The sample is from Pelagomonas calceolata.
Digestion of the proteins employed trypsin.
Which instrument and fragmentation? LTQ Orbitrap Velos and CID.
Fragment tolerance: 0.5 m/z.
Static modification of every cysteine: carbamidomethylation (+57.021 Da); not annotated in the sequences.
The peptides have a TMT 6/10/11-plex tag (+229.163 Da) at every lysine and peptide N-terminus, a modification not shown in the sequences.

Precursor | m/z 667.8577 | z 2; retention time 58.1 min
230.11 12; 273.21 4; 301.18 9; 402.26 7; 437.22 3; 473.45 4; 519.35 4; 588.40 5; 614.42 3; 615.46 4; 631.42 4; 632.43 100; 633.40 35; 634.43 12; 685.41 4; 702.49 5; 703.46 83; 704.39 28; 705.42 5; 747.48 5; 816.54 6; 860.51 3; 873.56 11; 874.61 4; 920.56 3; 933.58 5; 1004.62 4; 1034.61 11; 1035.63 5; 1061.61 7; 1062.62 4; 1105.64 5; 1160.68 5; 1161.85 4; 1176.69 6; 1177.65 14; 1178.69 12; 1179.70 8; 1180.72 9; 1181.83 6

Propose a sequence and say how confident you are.
ATWDLGMGVR [99%]

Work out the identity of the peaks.
mz,ion
273.21,a(1)
301.18,b(1)
402.26,b(2)
519.35,y(5)
588.40,b(3)
614.42,y(6)-H2O
615.46,y(6)-NH3
632.43,y(6)
633.40,y(6) M+1
685.41,b(4)-H2O
703.46,b(4)
704.39,b(4) M+1
747.48,y(7)
816.54,b(5)
873.56,b(6)
874.61,b(6) M+1
933.58,y(8)
1004.62,b(7)
1034.61,y(9)
1035.63,y(9) M+1
1061.61,b(8)
1062.62,b(8) M+1
1160.68,b(9)
1161.85,b(9) M+1

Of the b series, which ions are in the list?
b1, b2, b3, b4, b5, b6, b7, b8 and b9.